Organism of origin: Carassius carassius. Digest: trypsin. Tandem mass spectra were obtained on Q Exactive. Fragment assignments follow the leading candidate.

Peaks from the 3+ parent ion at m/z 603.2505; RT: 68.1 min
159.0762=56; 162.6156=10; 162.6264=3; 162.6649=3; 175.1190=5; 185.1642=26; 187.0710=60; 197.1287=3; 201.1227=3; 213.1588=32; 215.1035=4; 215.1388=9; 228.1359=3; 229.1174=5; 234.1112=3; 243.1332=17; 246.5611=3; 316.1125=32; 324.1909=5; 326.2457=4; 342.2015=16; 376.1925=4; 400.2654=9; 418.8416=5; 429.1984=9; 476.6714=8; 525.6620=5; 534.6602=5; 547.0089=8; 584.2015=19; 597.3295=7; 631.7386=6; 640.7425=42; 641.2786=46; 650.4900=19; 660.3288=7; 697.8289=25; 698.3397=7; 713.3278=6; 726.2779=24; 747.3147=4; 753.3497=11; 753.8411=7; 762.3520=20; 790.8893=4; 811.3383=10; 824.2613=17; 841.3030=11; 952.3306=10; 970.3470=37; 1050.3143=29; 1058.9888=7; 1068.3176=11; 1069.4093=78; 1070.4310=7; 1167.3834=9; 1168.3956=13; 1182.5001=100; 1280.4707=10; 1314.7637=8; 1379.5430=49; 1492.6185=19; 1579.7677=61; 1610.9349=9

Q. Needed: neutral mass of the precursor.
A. From (m/z − 1.00728) × 3 we get 1806.730 Da.

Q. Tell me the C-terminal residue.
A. The residue is aspartate (D).

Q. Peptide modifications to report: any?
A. Yes: phosphorylation on S14.

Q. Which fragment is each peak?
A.
y6	824.2613
y8	1068.3176
y8(2+)	534.6602
y9	1167.3834
y9(2+)	584.2015
y10	1280.4707
y10(2+)	640.7425
y11	1379.5430
y12	1492.6185
y13(2+)	811.3383
b2	187.0710
b3	316.1125
b4	429.1984
y6-H3PO4	726.2779
y7-H3PO4	841.3030
y8-H3PO4	970.3470
y8-H2O	1050.3143
y8-H2O(2+)	525.6620
y9-H3PO4	1069.4093
y10-H3PO4	1182.5001
y10-H2O(2+)	631.7386
y11-H3PO4(2+)	641.2786
y12-H3PO4(2+)	697.8289
y13-H3PO4(2+)	762.3520
a2	159.0762
int. LV-CO	185.1642
int. VE-CO	201.1227
int. LV	213.1588
int. EL-CO	215.1388
int. VE	229.1174
int. EL	243.1332
int. ELV-H2O	324.1909
int. ELV	342.2015
y9 isotope	1168.3956

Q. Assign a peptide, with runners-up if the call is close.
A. GEELVLVEDHDRDS(ph)D, 99%

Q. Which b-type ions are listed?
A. b2, b3 and b4.

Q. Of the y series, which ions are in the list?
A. y6, y8, y9, y10, y11, y12 and y13.

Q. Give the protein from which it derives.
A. Caveolae-associated protein 1b (cavin1b, A0A6P6JEM1, Carassius auratus), residues 442 to 456 (other genes whose proteins hold it: 1).

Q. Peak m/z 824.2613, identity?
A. The ion at m/z 824.2613 is y6, corresponding to the last 6 residues (HDRDSD), charge 1+.